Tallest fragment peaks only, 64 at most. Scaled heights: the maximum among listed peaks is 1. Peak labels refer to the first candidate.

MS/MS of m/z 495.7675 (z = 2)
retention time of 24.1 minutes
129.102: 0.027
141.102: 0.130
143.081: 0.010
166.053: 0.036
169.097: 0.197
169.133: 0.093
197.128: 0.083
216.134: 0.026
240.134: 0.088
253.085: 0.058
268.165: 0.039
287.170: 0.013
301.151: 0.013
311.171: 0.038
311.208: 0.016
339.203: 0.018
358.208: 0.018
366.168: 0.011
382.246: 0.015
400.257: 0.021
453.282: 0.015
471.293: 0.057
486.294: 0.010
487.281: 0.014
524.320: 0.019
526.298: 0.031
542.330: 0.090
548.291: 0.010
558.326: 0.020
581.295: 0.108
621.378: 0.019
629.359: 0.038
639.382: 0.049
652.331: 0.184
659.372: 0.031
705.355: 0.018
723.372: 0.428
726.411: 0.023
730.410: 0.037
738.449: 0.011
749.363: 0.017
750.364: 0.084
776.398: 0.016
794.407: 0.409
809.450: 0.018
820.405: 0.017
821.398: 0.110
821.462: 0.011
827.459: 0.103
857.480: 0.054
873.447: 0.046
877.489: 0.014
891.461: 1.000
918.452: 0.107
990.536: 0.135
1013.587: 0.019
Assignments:
891.461  y9
723.372  y7
794.407  y8
169.097  internal PA
652.331  y6
141.102  internal PA-CO
581.295  y5
827.459  y9-CH4SO
169.133  a2
240.134  internal PAA
197.128  b2
253.085  y2
873.447  y9-H2O
268.165  b3
311.171  internal PAAA
730.410  y8-CH4SO
166.053  y1
659.372  y7-CH4SO
526.298  internal PAAASK
216.134  internal SK
400.257  internal ASKI
358.208  internal AASK
339.203  b4
705.355  y7-H2O
311.208  a4
776.398  y8-H2O
287.170  internal ASK
301.151  internal AAAS
738.449  b8
366.168  y3
143.081  internal AA
Proposed sequence: VPAAASKISM[Oxidation], high
Mods: oxidation on M10
Chemical formula: C42H75N11O14S
Calculated monoisotopic mass: 989.5216 Da
Backbone bonds with an ion: 8 of 9
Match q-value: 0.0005
Protein match: Gamma-tubulin complex component 2 (TUBGCP2, Q9BSJ2)
Residues: 122-131
Protein's organism: Homo sapiens
Neutral mass: 989.520 Da

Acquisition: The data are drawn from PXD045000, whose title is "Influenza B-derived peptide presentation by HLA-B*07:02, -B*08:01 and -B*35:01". Taxon: Homo sapiens. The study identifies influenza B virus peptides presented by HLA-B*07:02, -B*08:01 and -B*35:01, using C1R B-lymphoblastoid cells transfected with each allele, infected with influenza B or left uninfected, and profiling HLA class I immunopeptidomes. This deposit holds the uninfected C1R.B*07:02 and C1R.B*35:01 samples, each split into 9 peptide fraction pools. Sample conditions: strain: C1R.B*07:02; material: B-lymphoblastoid cells; genotype: transfected with HLA-B*07:02; treatment: uninfected; extract: HLA class I peptides immunopurified with W6/32 antibody; fraction: pool 2. The peptides were measured without protease digestion. Acquisition instrument: Q Exactive.